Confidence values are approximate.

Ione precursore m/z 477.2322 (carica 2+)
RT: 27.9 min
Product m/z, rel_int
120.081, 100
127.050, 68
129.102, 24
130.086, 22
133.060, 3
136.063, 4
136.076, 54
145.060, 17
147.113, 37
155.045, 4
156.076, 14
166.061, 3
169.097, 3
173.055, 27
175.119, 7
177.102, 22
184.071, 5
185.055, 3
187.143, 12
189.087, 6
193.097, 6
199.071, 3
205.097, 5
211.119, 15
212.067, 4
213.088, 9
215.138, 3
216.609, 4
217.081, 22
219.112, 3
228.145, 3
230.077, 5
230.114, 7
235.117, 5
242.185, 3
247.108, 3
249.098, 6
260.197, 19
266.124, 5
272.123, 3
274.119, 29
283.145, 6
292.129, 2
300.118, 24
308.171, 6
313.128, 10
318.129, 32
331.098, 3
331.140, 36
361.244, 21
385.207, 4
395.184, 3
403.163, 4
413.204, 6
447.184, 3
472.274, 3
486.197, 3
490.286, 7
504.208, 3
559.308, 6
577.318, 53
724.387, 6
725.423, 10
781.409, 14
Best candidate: GDGFSETIK
Confidence in the match: 99%
Mods: none
Error: -0.3 ppm
Intensity explained: 62%
Bonds covered: 7 of 8
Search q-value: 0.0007
Interpreted peaks: 120.081 [Imm-F] | 129.102 [y1-H2O+] | 130.086 [y1-NH3+] | 145.060 [a2+] | 147.113 [y1+] | 155.045 [b2-H2O+] | 173.055 [b2+] | 177.102 [GF-CO internal] | 187.143 [TI-CO internal] | 189.087 [SE-CO internal] | 199.071 [SE-H2O internal] | 205.097 [GF internal] | 212.067 [b3-H2O+] | 215.138 [TI internal] | 217.081 [SE internal] | 230.077 [b3+] | 242.185 [y2-H2O+] | 260.197 [y2+] | 274.119 [GFS-H2O internal] | 292.129 [GFS internal] | 300.118 [SET-H2O internal] | 318.129 [SET internal] | 361.244 [y3+] | 472.274 [y4-H2O+] | 490.286 [y4+] | 559.308 [y5-H2O+] | 577.318 [y5+] | 724.387 [y6+] | 781.409 [y7+]

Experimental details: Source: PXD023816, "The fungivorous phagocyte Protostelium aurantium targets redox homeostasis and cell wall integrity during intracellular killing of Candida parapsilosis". The study covers Lodderomyces parapsilosis and Planoprotostelium fungivorum. Sample details: material: amoeba trophozoite cytoplasmic granules; medium: 2 mM phosphate buffer with Candida parapsilosis as food; extract: 2% acetic acid extract of membrane pellet, 10 kDa concentrated. Digest: trypsin. Spectrometer: Q Exactive HF.